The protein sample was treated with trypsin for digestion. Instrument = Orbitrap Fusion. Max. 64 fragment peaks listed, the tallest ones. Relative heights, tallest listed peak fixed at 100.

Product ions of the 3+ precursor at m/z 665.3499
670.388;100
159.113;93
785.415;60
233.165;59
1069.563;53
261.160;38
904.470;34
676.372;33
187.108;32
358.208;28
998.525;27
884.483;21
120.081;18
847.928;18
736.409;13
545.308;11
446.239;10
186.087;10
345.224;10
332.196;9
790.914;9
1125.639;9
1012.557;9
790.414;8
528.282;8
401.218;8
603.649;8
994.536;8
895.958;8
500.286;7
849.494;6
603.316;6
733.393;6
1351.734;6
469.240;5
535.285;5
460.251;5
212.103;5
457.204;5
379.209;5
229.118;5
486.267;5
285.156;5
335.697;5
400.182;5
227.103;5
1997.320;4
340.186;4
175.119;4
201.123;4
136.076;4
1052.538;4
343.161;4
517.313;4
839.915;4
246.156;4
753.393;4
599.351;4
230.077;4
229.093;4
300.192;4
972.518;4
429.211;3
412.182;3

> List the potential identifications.
SVLDNNPELYIHLQPNK, probability 0.99

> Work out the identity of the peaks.
| m/z | ion |
|---|---|
| 358.208 | y3 |
| 486.267 | y4 |
| 599.351 | y5 |
| 736.409 | y6 |
| 849.494 | y7 |
| 1012.557 | y8 |
| 1125.639 | y9 |
| 1351.734 | y11 |
| 676.372 | y11^2+ |
| 733.393 | y12^2+ |
| 790.414 | y13^2+ |
| 847.928 | y14^2+ |
| 904.470 | y15^2+ |
| 603.316 | y15^3+ |
| 187.108 | b2 |
| 300.192 | b3 |
| 469.240 | y4-17 |
| 895.958 | y15-17^2+ |
| 159.113 | a2 |
| 340.186 | internal-PEL |
| 343.161 | internal-LDN |
| 379.209 | internal-HLQ |
| 457.204 | internal-LDNN |
| 753.393 | internal-PELYIH |
| 136.076 | imm(Y) |
| 603.649 | y15^3+ isotope |
| 790.914 | y13^2+ isotope |